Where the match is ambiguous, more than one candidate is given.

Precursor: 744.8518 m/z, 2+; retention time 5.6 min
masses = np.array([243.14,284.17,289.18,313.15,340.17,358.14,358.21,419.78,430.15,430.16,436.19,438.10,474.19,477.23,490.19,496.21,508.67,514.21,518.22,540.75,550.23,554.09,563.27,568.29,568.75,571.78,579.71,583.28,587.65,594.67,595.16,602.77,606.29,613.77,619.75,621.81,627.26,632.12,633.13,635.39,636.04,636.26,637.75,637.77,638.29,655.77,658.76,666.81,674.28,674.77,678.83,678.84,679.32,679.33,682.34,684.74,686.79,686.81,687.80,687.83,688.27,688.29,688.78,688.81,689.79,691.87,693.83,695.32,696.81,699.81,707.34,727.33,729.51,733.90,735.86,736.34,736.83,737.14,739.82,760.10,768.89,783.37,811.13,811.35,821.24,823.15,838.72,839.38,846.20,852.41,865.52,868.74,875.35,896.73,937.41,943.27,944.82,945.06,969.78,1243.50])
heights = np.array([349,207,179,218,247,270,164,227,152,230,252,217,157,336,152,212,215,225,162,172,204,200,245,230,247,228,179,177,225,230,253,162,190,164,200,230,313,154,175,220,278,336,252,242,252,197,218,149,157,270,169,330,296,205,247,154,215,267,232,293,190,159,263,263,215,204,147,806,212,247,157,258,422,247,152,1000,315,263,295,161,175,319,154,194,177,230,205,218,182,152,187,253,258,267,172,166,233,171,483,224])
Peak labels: 477.23 is y4+, 695.32 is y13++, 583.28 is b6+, 783.37 is b8+, 678.83 is b13++, 637.77 is y12-H2O++, 686.79 is y13-NH3++, 735.86 is precursor-H2O++, 736.34 is precursor-NH3++, 679.33 is b13++ M+1
Sequence: VPSGQNAETQKTDN (confidence 90%)
Modified residues: none; Theoretical neutral mass: 1487.6852 Da; Error: +2.6 ppm; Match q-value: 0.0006; Protein: N-alpha-acetyltransferase 50 (Naa50, Q6PGB6); Measured neutral mass: 1487.689 Da

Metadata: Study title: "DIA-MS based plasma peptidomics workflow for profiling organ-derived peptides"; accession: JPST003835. Sample: Mus musculus. Endogenous peptide extraction from mouse plasma (6 µL equivalent) and organs (400 µg equivalent); timsTOF HT LC-MS with DDA and DIA acquisition; some liver DDA runs compare precursor charge ranges 1-5 and 2-5. The samples were not digested with a protease. Analysis was carried out on timsTOF HT.